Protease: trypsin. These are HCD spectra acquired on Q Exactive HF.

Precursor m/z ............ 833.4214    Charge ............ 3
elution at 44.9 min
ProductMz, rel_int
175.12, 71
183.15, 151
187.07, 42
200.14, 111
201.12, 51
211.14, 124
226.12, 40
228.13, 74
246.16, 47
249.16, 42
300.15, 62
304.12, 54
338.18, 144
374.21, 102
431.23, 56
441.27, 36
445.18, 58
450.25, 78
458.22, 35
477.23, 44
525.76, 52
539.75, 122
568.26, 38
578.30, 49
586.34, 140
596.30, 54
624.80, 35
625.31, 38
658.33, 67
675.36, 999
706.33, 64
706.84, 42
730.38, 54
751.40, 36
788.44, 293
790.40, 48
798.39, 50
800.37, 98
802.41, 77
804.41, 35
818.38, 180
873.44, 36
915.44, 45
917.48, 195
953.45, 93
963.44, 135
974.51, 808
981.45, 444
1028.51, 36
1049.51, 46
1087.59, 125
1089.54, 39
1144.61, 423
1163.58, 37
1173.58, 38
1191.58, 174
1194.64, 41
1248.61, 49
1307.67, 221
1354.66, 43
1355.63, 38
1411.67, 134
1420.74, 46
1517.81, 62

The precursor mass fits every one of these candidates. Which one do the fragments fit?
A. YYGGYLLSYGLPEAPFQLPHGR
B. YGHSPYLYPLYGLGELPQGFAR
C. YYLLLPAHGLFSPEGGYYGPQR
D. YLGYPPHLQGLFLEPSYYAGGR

Best fit: B

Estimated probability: 99%
Fragment annotation:
m/z 175.12: y1
m/z 183.15: PL-CO internal
m/z 187.07: GE internal
m/z 211.14: PL internal
m/z 226.12: PQ internal
m/z 228.13: GLG internal
m/z 246.16: y2
m/z 300.15: LGE internal
m/z 338.18: y6++
m/z 374.21: PYL internal
m/z 431.23: PLYG internal
m/z 445.18: b4
m/z 450.25: y4
m/z 539.75: b9++
m/z 578.30: y5
m/z 596.30: b10++
m/z 658.33: y6-NH3
m/z 675.36: y6
m/z 788.44: y7
m/z 800.37: b7-H2O
m/z 818.38: b7
m/z 917.48: y8
m/z 953.45: a8
m/z 963.44: b8-H2O
m/z 974.51: y9
m/z 981.45: b8
m/z 1087.59: y10
m/z 1144.61: y11
m/z 1173.58: b10-H2O
m/z 1191.58: b10
m/z 1307.67: y12
m/z 1411.67: b12
m/z 1517.81: y14